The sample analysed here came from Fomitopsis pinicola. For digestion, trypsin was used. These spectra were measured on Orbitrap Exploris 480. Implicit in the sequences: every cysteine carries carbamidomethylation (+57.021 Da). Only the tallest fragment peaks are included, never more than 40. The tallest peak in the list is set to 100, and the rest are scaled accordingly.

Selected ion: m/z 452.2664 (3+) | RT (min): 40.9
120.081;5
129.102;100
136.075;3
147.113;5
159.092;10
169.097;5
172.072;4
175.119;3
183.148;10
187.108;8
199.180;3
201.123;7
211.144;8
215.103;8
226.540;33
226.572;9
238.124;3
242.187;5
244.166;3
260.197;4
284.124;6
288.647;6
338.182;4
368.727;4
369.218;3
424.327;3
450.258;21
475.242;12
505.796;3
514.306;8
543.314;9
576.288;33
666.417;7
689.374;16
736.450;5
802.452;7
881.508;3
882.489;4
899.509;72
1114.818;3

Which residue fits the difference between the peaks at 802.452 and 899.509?
Delta = 97.057; match: proline (P) (residue mass 97.053).

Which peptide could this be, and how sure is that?
VDLKPLITHRY
Assignment confidence: 99%

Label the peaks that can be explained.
{"immonium Y": 136.075, "int. PL-CO": 183.148, "a(2)": 187.108, "int. PL": 211.144, "b(2)": 215.103, "y(3)^2": 238.124, "int. LK": 242.187, "y(4)^2": 288.647, "y(2)": 338.182, "y(7)^2": 450.258, "y(3)": 475.242, "y(8)-NH3^2": 505.796, "y(8)^2": 514.306, "y(4)": 576.288, "b(6)": 666.417, "y(5)": 689.374, "y(6)": 802.452, "y(7)-NH3": 882.489, "y(7)": 899.509}